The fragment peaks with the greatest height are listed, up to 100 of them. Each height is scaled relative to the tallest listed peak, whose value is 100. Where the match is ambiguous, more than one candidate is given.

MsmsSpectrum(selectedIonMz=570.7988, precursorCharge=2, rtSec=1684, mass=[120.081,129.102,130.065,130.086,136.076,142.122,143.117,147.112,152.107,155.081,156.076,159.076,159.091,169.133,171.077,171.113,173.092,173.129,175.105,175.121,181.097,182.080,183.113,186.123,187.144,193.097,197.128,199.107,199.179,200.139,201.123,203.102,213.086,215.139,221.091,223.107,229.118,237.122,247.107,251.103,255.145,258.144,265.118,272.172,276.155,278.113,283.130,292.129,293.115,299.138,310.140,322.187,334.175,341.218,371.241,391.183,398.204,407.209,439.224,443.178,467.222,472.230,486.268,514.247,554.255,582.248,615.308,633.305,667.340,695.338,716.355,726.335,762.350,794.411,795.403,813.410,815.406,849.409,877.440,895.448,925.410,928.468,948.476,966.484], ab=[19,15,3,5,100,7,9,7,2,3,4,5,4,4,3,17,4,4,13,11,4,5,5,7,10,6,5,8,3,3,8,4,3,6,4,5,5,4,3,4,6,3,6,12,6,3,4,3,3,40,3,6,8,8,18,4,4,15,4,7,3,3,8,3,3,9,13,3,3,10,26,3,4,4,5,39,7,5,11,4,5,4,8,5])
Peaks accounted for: 175.11 is y2, 877.44 is b8-H2O, 695.34 is b6, 582.25 is b5, 201.12 is a2, 948.48 is b9-H2O, 229.12 is b2, 966.48 is b9, 439.22 is b8-H2O(2+), 794.41 is b7, 895.45 is b8, 554.26 is a5, 667.34 is a6
ID: VETDHIVTAVG
Assignment confidence: moderate

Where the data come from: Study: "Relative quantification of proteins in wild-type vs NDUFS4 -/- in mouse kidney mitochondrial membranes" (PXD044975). Biological source: Mus musculus. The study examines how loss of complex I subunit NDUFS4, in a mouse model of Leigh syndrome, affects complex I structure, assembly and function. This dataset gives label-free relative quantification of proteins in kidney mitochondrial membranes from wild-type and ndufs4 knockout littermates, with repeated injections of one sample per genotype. Sample details: material: kidney mitochondrial membranes; genotype: Ndufs4 knockout (-/-); health: Leigh syndrome model; time: age 4-5 weeks. Digestion: trypsin. MS2 spectra: HCD, acquired on Q Exactive HF.